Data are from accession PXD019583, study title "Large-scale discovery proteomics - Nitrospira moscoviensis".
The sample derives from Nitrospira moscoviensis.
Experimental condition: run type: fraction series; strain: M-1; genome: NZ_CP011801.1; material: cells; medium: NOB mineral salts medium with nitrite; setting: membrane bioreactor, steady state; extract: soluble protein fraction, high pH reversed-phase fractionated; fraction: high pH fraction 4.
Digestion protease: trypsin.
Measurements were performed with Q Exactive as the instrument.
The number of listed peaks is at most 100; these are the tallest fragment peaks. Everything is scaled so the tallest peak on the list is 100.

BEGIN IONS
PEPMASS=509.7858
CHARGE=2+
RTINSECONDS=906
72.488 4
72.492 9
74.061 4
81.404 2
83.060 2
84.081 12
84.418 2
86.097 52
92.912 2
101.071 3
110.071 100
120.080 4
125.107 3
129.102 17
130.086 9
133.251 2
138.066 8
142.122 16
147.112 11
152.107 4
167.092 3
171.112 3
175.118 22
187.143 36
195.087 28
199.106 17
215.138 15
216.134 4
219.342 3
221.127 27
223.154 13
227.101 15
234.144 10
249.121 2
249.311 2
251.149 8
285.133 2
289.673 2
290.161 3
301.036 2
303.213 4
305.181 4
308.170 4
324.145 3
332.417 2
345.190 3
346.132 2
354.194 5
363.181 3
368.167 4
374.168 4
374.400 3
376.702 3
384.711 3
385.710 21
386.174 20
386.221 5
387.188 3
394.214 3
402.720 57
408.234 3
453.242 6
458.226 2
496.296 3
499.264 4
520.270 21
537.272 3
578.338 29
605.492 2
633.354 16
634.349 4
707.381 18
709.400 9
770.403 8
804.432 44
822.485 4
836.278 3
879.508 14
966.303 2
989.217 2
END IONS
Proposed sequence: ITPEFQKR (confident)
PTMs: none
Formula: C46H75N13O13
Monoisotopic mass: 1017.5607 Da
Error: -3.6 ppm
Intensity explained: 39%
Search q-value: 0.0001
Protein: Peroxiredoxin (bcp3, A0A0K2GCR5)
Organism: Nitrospira moscoviensis
Neutral mass: 1017.557 Da
Order not shown by the fragments: F5-Q6
Fragment matches: 175.118 y(1), 303.213 y(2), 578.338 y(4), 289.673 y(4) 2+, 707.381 y(5), 354.194 y(5) 2+, 804.432 y(6), 402.720 y(6) 2+, 453.242 y(7) 2+, 215.138 b(2), 345.190 y(5)-H2O 2+, 187.143 a(2), 374.168 int(PEF), 74.061 imm. T, 84.081 imm. K-NH3, 86.097 imm. L/I, 101.071 imm. Q, 120.080 imm. F
Probably mixed in: TFHIGGTASK, 2+, precursor 509.77. Ions: 147.112 y(1), 234.144 y(2), 249.121 b(2), 305.181 y(3), 499.264 b(4), 520.270 y(6), 633.354 y(7)